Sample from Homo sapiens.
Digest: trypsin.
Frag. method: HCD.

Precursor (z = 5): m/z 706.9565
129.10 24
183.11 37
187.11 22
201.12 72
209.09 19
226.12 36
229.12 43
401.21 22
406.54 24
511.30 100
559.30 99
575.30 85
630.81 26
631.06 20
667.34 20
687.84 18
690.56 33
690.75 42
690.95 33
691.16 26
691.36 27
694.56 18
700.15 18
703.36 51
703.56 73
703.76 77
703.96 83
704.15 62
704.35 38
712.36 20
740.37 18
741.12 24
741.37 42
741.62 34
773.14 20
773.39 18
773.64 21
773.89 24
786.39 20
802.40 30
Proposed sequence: EVVNKDVLDVYIEHRLMM(+15.99)EQRSRDPGMVR (less likely) / EVVNKDVLDVYIEHRLM(+15.99)MEQRSRDPGMVR (less likely) / EVVNKDVLDVYIEHRLMMEQRSRDPGM(+15.99)VR (less likely)
The site of the modification is ambiguous.
Peaks accounted for, assuming the first: a2 (201.12) | b2 (229.12) | y10+++ (401.21) | y5 (559.30) | b6-H2O (667.34) | p-H2O^5 (703.36) | p-NH3^5 (703.56) | p-NH3^5 isotope (703.76) | p-NH3^5 2nd isotope (703.96) | p-NH3^5 3rd isotope (704.15)